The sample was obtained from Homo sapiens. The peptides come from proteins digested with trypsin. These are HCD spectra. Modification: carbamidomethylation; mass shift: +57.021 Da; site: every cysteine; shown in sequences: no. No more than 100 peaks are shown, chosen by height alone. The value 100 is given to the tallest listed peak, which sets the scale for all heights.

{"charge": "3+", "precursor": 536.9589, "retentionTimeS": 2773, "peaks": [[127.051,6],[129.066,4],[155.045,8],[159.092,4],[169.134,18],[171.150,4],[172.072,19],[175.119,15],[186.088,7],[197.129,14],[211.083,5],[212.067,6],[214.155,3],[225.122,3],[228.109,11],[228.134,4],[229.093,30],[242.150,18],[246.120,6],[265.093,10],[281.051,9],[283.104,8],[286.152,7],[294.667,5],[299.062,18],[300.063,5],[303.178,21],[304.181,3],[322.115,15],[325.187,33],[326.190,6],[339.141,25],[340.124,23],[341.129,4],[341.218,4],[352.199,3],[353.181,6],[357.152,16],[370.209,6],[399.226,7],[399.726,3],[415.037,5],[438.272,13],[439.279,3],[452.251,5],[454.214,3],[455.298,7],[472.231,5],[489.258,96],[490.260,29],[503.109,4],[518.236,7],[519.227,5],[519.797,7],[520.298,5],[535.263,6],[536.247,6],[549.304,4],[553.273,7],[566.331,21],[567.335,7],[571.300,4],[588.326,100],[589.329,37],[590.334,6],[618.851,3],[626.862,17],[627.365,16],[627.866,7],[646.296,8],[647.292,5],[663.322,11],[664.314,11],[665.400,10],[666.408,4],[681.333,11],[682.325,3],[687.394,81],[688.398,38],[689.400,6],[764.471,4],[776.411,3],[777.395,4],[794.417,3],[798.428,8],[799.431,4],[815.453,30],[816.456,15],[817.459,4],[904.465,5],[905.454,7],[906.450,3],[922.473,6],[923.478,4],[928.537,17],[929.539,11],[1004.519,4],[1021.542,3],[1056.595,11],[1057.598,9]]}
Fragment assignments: 175.12 (y(1)) | 303.18 (y(2)) | 489.26 (y(3)) | 588.33 (y(4)) | 294.67 (y(4) 2+) | 687.39 (y(5)) | 815.45 (y(6)) | 928.54 (y(7)) | 1056.60 (y(8)) | 626.86 (y(10) 2+) | 172.07 (b(2)) | 229.09 (b(3)) | 357.15 (b(4)) | 553.27 (b(6)) | 681.33 (b(7)) | 794.42 (b(8)) | 922.47 (b(9)) | 1021.54 (b(10)) | 286.15 (y(2)-NH3) | 472.23 (y(3)-NH3) | 571.30 (y(4)-NH3) | 798.43 (y(6)-NH3) | 155.05 (b(2)-NH3) | 211.08 (b(3)-H2O) | 212.07 (b(3)-NH3) | 339.14 (b(4)-H2O) | 340.12 (b(4)-NH3) | 535.26 (b(6)-H2O) | 663.32 (b(7)-H2O) | 777.40 (b(8)-NH3) | 904.47 (b(9)-H2O) | 905.45 (b(9)-NH3) | 1004.52 (b(10)-NH3) | 169.13 (int PV-CO) | 186.09 (int GQ) | 197.13 (int PV) | 214.16 (int QL-CO) | 228.13 (int VQ) | 242.15 (int QL) | 325.19 (int QPV) | 341.22 (int VQL) | 370.21 (int QLQ) | 438.27 (int PVQL) | 566.33 (int PVQLQ) | 665.40 (int PVQLQV) | 159.09 (imm W) | 304.18 (y(2) M+1) | 326.19 (int QPV M+1) | 341.13 (b(4)-NH3 M+1) | 439.28 (int PVQL M+1) | 490.26 (y(3) M+1) | 567.34 (int PVQLQ M+1) | 589.33 (y(4) M+1) | 590.33 (y(4) M+2) | 627.37 (y(10) 2+ M+1) | 627.87 (y(10) 2+ M+2) | 666.41 (int PVQLQV M+1) | 688.40 (y(5) M+1) | 689.40 (y(5) M+2) | 799.43 (y(6)-NH3 M+1) | 816.46 (y(6) M+1) | 817.46 (y(6) M+2) | 906.45 (b(9)-NH3 M+1) | 923.48 (b(9) M+1) | 929.54 (y(7) M+1) | 1057.60 (y(8) M+1)
Peptide matches:
  GNGQPVQLQVVWQR (prob. 99%)
PTMs: none | Theoretical neutral mass: 1607.8532 Da | Mass error: +1.0 ppm | Intensity explained: 82% | Protein match: Exosome complex component 10 (EXOSC10, Q01780) | Taxon: Homo sapiens | Precursor neutral mass: 1607.855 Da